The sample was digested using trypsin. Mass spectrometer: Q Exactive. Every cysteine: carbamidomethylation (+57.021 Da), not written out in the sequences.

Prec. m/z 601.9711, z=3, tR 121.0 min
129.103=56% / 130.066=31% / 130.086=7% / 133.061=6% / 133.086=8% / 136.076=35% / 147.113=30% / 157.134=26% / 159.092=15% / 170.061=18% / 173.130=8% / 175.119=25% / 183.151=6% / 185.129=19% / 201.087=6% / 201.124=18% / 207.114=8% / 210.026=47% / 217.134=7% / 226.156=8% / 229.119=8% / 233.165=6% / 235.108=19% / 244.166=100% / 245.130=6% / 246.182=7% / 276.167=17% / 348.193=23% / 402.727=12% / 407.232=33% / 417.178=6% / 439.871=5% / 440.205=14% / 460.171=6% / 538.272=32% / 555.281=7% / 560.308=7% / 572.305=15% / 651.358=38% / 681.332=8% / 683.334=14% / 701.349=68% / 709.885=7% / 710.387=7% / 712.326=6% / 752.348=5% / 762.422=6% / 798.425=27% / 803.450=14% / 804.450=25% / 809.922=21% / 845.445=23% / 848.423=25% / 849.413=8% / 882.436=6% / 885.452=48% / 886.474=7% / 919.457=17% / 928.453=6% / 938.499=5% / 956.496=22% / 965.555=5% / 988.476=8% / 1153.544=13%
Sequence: KLSENEFASFLMYPK
Certainty: 99%
PTMs: none
Molecular formula: C84H126N18O24S
Mass error: +0.1 ppm
Explained intensity: 59%
Cleavages seen: 10 of 14
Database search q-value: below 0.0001
Observed mass: 1802.891 Da
Order not shown by the fragments: K1-N5
Peak assignments: 129.10 is y1-H2O+; 130.09 is y1-NH3+; 136.08 is imm(Y); 147.11 is y1+; 173.13 is internal LS-CO; 201.12 is internal LS; 207.11 is internal SF-CO; 226.16 is y2-H2O+; 235.11 is internal SF; 244.17 is y2+; 348.19 is internal SFL; 407.23 is y3+; 460.17 is internal SENE; 538.27 is y4+; 555.28 is b5-NH3+; 572.31 is b5+; 651.36 is y5+; 683.33 is b6-H2O+; 701.35 is b6+; 798.43 is y6+; 848.42 is b7+; 885.45 is y7+; 919.46 is b8+; 956.50 is y8+; 988.48 is b9-H2O+